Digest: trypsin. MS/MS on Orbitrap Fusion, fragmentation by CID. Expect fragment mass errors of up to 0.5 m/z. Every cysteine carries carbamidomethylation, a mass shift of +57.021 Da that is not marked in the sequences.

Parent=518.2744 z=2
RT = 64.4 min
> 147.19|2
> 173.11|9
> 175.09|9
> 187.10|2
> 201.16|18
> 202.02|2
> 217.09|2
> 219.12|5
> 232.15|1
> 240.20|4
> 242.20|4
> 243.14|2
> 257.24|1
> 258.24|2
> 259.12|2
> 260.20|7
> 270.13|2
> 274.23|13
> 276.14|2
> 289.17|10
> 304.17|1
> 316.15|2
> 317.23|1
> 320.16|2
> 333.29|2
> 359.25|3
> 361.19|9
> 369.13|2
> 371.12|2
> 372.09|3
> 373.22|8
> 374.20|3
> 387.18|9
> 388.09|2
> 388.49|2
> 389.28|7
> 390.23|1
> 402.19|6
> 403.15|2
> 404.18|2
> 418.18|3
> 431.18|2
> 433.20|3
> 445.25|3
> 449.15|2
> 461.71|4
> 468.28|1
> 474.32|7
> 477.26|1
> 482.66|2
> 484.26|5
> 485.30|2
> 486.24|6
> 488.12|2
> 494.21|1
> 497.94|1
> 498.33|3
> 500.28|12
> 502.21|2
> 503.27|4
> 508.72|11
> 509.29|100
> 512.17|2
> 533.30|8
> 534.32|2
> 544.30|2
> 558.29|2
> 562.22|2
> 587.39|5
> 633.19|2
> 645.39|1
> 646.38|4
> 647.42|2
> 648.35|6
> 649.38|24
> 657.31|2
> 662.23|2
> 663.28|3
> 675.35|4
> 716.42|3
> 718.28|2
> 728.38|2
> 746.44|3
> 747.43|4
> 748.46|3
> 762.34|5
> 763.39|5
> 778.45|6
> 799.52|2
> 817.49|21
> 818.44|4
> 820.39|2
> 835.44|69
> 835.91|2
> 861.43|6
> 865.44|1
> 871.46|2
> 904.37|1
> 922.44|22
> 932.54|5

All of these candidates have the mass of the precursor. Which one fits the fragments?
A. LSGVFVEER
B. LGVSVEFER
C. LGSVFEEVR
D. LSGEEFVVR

Which one? D, LSGEEFVVR.

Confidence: confident, 99%
Annotated peaks: y1+ 175.09 | y2+ 274.23 | y3+ 373.22 | y5+ 649.38 | y6+ 778.45 | y7+ 835.44 | y7++ 418.18 | y8+ 922.44 | y8++ 461.71 | b2+ 201.16 | b3+ 258.24 | b4+ 387.18 | b6+ 663.28 | b7+ 762.34 | b8+ 861.43 | y4-NH3+ 503.27 | y7-H2O+ 817.49 | b3-H2O+ 240.20 | a2+ 173.11 | parent-H2O++ 509.29 | y3+ iso1 374.20 | b4+ iso1 388.09